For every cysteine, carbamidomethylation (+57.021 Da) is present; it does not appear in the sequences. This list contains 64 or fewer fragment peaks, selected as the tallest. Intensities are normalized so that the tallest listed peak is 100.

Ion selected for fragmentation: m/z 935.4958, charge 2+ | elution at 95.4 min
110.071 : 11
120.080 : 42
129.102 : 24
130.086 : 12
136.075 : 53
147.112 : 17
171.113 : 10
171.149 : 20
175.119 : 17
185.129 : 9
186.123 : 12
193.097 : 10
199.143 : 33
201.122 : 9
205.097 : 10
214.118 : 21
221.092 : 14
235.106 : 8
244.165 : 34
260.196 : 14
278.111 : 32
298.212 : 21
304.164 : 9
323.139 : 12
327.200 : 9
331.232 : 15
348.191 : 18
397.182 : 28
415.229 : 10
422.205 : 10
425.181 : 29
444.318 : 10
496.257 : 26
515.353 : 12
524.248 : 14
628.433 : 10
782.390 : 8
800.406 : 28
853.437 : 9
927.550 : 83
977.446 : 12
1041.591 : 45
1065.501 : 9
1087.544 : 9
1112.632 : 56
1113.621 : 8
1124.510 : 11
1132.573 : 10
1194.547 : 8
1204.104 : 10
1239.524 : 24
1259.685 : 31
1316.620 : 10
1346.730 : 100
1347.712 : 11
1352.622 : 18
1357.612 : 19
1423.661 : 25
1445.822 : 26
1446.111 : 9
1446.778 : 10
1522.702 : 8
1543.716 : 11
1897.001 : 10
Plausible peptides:
* GYGFVSFANPSDLALALK (0.90)
Modifications: none | Calculated monoisotopic mass: 1868.9672 Da | Bond coverage: 14 of 17 | Protein: RRM domain-containing protein (AXG93_855s1020, A0A176VXT8) | Residues: 349-366 | Species: Marchantia polymorpha | Order not fixed by the main ion series: G1-Y2, P10-D12
Fragment ions:
110.071 : 11 <n/a>
120.080 : 42 <immonium F>
129.102 : 24 <y_1-18>
130.086 : 12 <y_1-17>
136.075 : 53 <immonium Y>
147.112 : 17 <y_1>
171.113 : 10 <n/a>
171.149 : 20 <n/a>
175.119 : 17 <n/a>
185.129 : 9 <int LA>
186.123 : 12 <n/a>
193.097 : 10 <a_2>
199.143 : 33 <n/a>
201.122 : 9 <n/a>
205.097 : 10 <int GF>
214.118 : 21 <n/a>
221.092 : 14 <b_2>
235.106 : 8 <int SF>
244.165 : 34 <n/a>
260.196 : 14 <y_2>
278.111 : 32 <b_3>
298.212 : 21 <int LAL>
304.164 : 9 <int GFV>
323.139 : 12 <n/a>
327.200 : 9 <n/a>
331.232 : 15 <y_3>
348.191 : 18 <n/a>
397.182 : 28 <n/a>
415.229 : 10 <n/a>
422.205 : 10 <n/a>
425.181 : 29 <b_4>
444.318 : 10 <y_4>
496.257 : 26 <a_5>
515.353 : 12 <y_5>
524.248 : 14 <b_5>
628.433 : 10 <y_6>
782.390 : 8 <n/a>
800.406 : 28 <n/a>
853.437 : 9 <n/a>
927.550 : 83 <y_9>
977.446 : 12 <n/a>
1041.591 : 45 <y_10>
1065.501 : 9 <n/a>
1087.544 : 9 <n/a>
1112.632 : 56 <y_11>
1113.621 : 8 <n/a>
1124.510 : 11 <n/a>
1132.573 : 10 <n/a>
1194.547 : 8 <n/a>
1204.104 : 10 <n/a>
1239.524 : 24 <n/a>
1259.685 : 31 <y_12>
1316.620 : 10 <n/a>
1346.730 : 100 <y_13>
1347.712 : 11 <n/a>
1352.622 : 18 <n/a>
1357.612 : 19 <n/a>
1423.661 : 25 <n/a>
1445.822 : 26 <n/a>
1446.111 : 9 <n/a>
1446.778 : 10 <n/a>
1522.702 : 8 <b_15-17>
1543.716 : 11 <n/a>
1897.001 : 10 <n/a>

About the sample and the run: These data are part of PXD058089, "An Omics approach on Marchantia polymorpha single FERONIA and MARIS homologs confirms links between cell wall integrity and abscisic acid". Sample from Marchantia polymorpha. Conditions of this sample: run type: fraction series; material: thallus with rhizoids; pooled conditions: Tak-1, Tak-2, Mpfer-1, Mpmri-1; extract: strong cation exchange fractionation; fraction: SCX fraction 8. Proteolysis was carried out with trypsin. The spectra come from Q Exactive Plus, and fragmentation was by HCD.